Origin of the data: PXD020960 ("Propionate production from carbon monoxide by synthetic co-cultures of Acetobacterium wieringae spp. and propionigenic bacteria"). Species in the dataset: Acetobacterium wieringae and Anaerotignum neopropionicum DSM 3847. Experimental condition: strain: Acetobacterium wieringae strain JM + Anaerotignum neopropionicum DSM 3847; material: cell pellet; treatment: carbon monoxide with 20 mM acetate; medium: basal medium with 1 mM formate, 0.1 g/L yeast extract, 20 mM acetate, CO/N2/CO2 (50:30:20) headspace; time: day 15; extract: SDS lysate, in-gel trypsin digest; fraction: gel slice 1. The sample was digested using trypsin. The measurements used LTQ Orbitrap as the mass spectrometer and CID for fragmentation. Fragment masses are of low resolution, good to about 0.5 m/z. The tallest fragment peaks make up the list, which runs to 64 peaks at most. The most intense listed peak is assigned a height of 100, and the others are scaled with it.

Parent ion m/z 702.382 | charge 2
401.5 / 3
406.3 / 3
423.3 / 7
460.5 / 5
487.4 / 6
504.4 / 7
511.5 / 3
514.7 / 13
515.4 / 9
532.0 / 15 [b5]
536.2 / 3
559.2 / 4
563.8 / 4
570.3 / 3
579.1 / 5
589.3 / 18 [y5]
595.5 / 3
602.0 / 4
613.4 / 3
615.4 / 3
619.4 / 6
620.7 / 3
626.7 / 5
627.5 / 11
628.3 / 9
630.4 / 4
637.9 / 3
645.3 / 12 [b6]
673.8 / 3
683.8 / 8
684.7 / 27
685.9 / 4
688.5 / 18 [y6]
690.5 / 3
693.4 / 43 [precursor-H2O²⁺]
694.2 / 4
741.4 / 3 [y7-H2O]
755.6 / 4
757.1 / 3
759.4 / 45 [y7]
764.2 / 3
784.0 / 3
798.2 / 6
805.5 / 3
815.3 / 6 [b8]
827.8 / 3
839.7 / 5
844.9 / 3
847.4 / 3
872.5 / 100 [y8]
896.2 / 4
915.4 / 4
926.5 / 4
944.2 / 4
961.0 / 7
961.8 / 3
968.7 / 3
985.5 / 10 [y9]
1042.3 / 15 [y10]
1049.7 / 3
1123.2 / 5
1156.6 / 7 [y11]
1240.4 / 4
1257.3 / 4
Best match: C[+57.0215]SNGIIAVETIVK
Probability correct: 0.99
Modified residues: carbamidomethylation on C1 | Bond coverage: 7 of 12 | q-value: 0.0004 | Neutral mass: 1402.749 Da | Order taken from the database: C1-S2, E9-K13